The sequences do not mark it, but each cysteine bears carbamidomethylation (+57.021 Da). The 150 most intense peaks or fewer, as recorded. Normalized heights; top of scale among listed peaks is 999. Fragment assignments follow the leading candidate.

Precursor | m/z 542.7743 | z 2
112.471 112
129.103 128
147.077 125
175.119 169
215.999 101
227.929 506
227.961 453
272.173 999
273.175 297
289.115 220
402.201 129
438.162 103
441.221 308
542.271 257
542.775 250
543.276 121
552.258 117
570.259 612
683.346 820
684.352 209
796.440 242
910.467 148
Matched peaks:
- a2+, 147.077
- y1+, 175.119
- b3+, 289.115
- b4+, 402.201
- y3+, 441.221
- parent++, 542.775
- parent++ M+1, 543.276
- y4-H2O+, 552.258
- y4+, 570.259
- y5+, 683.346
- y5+ M+1, 684.352
- y6+, 796.440
- y7+, 910.467
Call: SSNLIEHER [firm]
Elemental formula: C44H73N15O17; Calculated mass: 1083.5309 Da; Mass error: +2.9 ppm; Explained intensity: 54%; Backbone bonds with an ion: 6 of 8; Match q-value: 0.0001; Neutral mass: 1083.534 Da

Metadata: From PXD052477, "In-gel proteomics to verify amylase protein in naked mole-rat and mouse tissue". Species listed for the study: Mus musculus and Heterocephalus glaber. Conditions of this sample: extract: in-gel tryptic digest. Proteins were subjected to digestion with trypsin. MS2 spectra: HCD, acquired on Orbitrap Exploris 480.